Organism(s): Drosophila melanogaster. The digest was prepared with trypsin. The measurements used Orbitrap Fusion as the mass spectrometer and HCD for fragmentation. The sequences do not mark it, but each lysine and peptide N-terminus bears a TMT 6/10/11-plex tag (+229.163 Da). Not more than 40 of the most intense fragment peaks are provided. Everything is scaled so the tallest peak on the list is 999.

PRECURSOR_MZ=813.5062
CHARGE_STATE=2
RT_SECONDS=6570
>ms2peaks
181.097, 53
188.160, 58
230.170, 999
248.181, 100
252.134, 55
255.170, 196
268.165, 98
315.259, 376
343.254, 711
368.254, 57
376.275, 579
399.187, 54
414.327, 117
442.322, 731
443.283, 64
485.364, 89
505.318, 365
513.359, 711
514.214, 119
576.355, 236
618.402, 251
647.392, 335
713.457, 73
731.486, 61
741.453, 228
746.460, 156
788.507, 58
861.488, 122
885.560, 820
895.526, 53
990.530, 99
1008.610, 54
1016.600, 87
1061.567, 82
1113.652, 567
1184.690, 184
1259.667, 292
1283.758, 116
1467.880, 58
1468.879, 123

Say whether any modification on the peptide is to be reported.
Nope.

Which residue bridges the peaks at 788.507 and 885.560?
The gap equals 97.053 and corresponds to proline (P), which has a residue mass of 97.053.

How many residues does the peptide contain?
A total of 11 residues.

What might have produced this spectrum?
IVAPMPGILEK
ID confidence: confident, 99%
Also possible: none in contention

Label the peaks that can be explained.
230.17 cleaved tag; 885.56 y6; 442.32 b2; 343.25 b1; 513.36 b3; 376.28 y1; 1113.65 y8; 315.26 a1; 505.32 y2; 618.40 y3; 741.45 b5; 1184.69 y9; 414.33 a2; 1283.76 y10; 268.17 internal-VAP; 485.36 a3; 1016.60 y7; 713.46 a5; 443.28 y6++; 731.49 y4; 788.51 y5; 1008.61 b8; 895.53 b7

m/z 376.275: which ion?
Peak at m/z 376.275, assigned y1: the last residue (K), charge 1+.

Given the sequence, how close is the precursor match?
Referenced to the computed m/z of 813.5069, the error is -0.8 ppm.